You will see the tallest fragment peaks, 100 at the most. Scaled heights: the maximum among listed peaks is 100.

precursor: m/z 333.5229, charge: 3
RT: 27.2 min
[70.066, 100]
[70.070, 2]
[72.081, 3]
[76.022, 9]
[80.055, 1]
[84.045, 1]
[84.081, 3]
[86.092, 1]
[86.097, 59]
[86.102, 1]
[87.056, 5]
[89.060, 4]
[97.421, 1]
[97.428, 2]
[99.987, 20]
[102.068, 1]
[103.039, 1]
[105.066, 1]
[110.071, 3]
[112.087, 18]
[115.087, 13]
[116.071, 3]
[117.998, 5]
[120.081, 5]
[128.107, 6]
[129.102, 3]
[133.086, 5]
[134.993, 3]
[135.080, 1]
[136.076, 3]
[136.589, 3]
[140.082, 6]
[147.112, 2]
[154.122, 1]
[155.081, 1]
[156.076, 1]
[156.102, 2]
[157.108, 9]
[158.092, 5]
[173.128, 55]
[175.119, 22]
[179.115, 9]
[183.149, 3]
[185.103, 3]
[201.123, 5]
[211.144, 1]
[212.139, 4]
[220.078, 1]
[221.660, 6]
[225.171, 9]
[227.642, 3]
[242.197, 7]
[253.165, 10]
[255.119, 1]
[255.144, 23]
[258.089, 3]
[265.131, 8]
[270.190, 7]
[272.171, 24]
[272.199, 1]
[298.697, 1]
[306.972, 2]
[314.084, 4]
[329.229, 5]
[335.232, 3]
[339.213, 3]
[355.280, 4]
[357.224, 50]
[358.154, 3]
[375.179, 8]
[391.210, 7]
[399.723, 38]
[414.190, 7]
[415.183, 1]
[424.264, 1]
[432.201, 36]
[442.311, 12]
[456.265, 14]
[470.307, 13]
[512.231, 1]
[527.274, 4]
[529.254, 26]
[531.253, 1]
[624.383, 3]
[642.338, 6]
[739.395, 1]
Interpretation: SRLPLGPCR (confidence 65%) / SRLPLGCPR (confidence 25%) / SLRPLGPCR (confidence 10%)
Two adjacent residues could be the other way round.
Interpreted peaks under the best match:
175.119: y1
375.179: y3
432.201: y4
642.338: y6
456.265: y8²⁺
357.224: b3
179.115: b3²⁺
227.642: b4²⁺
624.383: b6
157.108: y1-H2O
158.092: y1-NH3
358.154: y3-NH3
414.190: y4-H2O
339.213: b3-H2O
329.229: a3
155.081: int GP
183.149: int LP-CO
211.144: int LP
242.197: int RL-CO
258.089: int GPC
270.190: int RL
70.066: imm P
86.097: imm L/I
112.087: imm R-NH3

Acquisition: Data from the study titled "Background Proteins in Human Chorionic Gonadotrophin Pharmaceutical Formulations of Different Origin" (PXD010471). The sample material stems from Homo sapiens. Peptides were produced with trypsin as the protease. Fragmentation was carried out by HCD, with Q Exactive as the instrument.